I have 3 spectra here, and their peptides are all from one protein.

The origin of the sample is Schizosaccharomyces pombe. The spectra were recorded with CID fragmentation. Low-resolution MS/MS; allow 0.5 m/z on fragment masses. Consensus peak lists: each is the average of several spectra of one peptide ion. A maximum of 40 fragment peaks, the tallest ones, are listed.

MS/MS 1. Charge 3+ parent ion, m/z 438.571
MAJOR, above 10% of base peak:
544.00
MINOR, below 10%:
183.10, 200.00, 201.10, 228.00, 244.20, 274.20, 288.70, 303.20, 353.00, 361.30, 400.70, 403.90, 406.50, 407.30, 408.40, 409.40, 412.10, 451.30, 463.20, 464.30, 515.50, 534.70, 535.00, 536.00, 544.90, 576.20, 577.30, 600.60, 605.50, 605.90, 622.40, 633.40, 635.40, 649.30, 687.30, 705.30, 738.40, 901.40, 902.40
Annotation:
m/z 200.00: a(2)
m/z 228.00: b(2)
m/z 288.70: y(4)++
m/z 303.20: y(2)
m/z 400.70: y(10)+++
m/z 451.30: y(7)++
m/z 463.20: y(3)
m/z 464.30: y(3) isotope
m/z 544.00: y(9)++
m/z 576.20: y(4)
m/z 577.30: y(4) isotope
m/z 705.30: y(5)
m/z 738.40: b(7)
m/z 901.40: y(7)
m/z 902.40: y(7) isotope
Sequence: NLGKPVELC[+57.0215]QR
Confidence in the match: near certain, 99%
Other candidates: none

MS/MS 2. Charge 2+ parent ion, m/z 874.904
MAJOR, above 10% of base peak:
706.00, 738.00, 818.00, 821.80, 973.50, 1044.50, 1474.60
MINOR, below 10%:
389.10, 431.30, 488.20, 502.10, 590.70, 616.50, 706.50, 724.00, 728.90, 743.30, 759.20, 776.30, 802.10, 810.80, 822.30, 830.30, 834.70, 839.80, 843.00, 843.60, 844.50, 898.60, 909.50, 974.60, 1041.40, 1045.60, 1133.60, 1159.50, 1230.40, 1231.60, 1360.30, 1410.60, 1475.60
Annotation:
m/z 389.10: y(3)
m/z 488.20: y(4)
m/z 502.10: b(4)-NH3
m/z 738.00: y(13)++
m/z 759.20: b(7)-NH3
m/z 776.30: b(7)
m/z 818.00: y(14)++
m/z 973.50: y(8)
m/z 974.60: y(8) isotope
m/z 1044.50: y(9)
m/z 1045.60: y(9) isotope
m/z 1159.50: y(10)
m/z 1230.40: y(11)
m/z 1231.60: y(11) isotope
m/z 1474.60: y(13)
m/z 1475.60: y(13) isotope
Sequence: NC[+57.0215]PM[+15.9949]ADAPM[+15.9949]LQVLEK
Confidence in the match: near certain, 99%
Other candidates: none

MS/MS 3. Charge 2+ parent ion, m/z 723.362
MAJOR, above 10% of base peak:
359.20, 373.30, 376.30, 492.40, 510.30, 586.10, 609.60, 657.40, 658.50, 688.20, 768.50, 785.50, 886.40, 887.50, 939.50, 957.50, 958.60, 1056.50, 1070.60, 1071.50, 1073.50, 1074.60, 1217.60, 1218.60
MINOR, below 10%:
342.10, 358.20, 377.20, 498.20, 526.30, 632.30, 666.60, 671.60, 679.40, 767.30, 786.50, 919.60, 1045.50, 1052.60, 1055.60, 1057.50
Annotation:
m/z 358.20: b(3)-H2O
m/z 359.20: b(3)-NH3
m/z 373.30: y(3)
m/z 376.30: b(3)
m/z 377.20: b(3) isotope
m/z 510.30: y(4)
m/z 586.10: b(10)++
m/z 609.60: y(10)++
m/z 657.40: y(5)
m/z 658.50: y(5) isotope
m/z 666.60: y(11)++
m/z 785.50: y(6)
m/z 786.50: y(6) isotope
m/z 886.40: y(7)
m/z 887.50: y(7) isotope
m/z 919.60: b(8)-NH3
m/z 939.50: y(8)-H2O
m/z 957.50: y(8)
m/z 958.60: y(8) isotope
m/z 1052.60: y(9)-H2O
m/z 1055.60: b(9)-H2O
m/z 1056.50: b(9)-NH3
m/z 1057.50: b(9)-NH3 isotope
m/z 1070.60: y(9)
m/z 1071.50: y(9) isotope
m/z 1073.50: b(9)
m/z 1074.60: b(9) isotope
m/z 1217.60: y(10)
m/z 1218.60: y(10) isotope
Sequence: NNFLATQFHPEK
Confidence in the match: near certain, 99%
Other candidates: none

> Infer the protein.
Imidazole glycerol phosphate synthase hisHF (his4, O94303).

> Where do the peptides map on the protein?
NNFLATQFHPEK (181-192), NLGKPVELCQR (267-277), NCPMADAPMLQVLEK (296-310).

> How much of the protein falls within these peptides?
Coverage: 38 of 541 residues, 7%.